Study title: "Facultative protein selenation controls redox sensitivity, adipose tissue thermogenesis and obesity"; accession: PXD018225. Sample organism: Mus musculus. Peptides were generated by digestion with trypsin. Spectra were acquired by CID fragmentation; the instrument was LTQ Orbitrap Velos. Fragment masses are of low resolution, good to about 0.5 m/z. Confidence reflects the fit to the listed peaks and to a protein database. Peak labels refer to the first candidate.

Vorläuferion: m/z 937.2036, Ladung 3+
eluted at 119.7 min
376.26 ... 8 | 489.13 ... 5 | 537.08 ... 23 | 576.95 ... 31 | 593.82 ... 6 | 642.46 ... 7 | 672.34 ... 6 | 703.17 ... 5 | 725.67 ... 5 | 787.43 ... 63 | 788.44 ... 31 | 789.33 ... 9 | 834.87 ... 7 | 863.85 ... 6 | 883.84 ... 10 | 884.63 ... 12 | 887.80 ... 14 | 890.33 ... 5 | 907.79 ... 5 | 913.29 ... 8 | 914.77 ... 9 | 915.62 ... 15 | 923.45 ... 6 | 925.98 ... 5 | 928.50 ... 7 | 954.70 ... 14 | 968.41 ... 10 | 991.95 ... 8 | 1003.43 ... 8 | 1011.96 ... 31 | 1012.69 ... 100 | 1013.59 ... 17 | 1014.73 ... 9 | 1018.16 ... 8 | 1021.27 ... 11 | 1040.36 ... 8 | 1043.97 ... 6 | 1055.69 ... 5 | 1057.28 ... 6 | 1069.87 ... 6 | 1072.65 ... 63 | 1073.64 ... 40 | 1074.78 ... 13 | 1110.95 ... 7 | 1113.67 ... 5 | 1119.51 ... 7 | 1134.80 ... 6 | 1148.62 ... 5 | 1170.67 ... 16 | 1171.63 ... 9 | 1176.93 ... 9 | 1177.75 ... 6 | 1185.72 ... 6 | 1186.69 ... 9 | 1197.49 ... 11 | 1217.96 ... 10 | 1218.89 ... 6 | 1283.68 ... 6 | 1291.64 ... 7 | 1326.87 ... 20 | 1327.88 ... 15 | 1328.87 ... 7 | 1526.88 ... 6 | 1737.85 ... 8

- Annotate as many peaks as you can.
  376.26 -> y1 +K[TMT6plex]; 1072.65 -> y5; 537.08 -> y5++; 1185.72 -> y6 +L; 1526.88 -> y8 +C[Nethylmaleimide]L; 1011.96 -> y13++; 1069.87 -> y14++ +D; 1176.93 -> y16++ +IT; 672.34 -> b3 +[TMT6plex]-C[Nethylmaleimide]IT; 787.43 -> b4 +D; 884.63 -> b5 +P; 1113.67 -> b7 +QT; 1170.67 -> b8 +G; 1283.68 -> b9 +L; 642.46 -> b9++; 1737.85 -> b12 +C[Nethylmaleimide]LL; 1217.96 -> b16++; 1055.69 -> y5-NH3; 954.70 -> y12-H2O++; 576.95 -> b8-H2O++; 788.44 -> b4 iso1; 1073.64 -> y5 iso1; 1171.63 -> b8 iso1

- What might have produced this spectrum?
  [TMT6plex]-C[Nethylmaleimide]ITDPQTGLC[Nethylmaleimide]LLPLK[TMT6plex]EK[TMT6plex]
Certainty: 99%

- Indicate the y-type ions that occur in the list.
  y1, y5, y6, y8, y13, y14 and y16.

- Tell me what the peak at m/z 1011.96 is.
  m/z 1011.96 corresponds to y13++, i.e. the last 13 residues (PQTGLCLLPLKEK), charge 2+.

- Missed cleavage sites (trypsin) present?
  After K15; 1 in total.